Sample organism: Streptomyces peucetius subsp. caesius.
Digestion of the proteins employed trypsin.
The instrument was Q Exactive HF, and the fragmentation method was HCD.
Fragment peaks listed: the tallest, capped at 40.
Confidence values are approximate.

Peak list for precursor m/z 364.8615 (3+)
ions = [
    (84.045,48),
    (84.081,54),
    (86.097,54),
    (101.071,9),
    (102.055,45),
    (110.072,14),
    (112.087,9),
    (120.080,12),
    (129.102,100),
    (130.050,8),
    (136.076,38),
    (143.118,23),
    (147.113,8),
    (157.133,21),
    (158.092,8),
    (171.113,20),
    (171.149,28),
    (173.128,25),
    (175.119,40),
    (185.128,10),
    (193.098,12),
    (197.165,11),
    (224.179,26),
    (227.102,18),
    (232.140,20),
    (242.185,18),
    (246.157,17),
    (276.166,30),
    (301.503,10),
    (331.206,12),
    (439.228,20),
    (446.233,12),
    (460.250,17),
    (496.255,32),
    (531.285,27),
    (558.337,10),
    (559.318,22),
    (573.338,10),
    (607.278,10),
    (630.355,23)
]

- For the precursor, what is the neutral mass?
  In daltons, 1091.563, from (m/z − 1.00728) × 3.

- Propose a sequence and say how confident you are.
  KLPEEGYTR
Probability correct: 99%
Alternative assignments: none close

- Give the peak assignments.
  imm(L/I) at 86.097, imm(K-NH3) at 84.081, imm(E-H2O) at 84.045, imm(E) at 102.055, y1 at 175.119, imm(Y) at 136.076, y4 at 496.255, y2 at 276.166, b2-H2O at 224.179, y3 at 439.228, b2 at 242.185, y5-H2O at 607.278, imm(R-NH3) at 112.087, y1-NH3 at 158.092

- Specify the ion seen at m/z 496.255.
  Ion y4 is the peak at m/z 496.255: the last 4 residues (GYTR), charge 1+.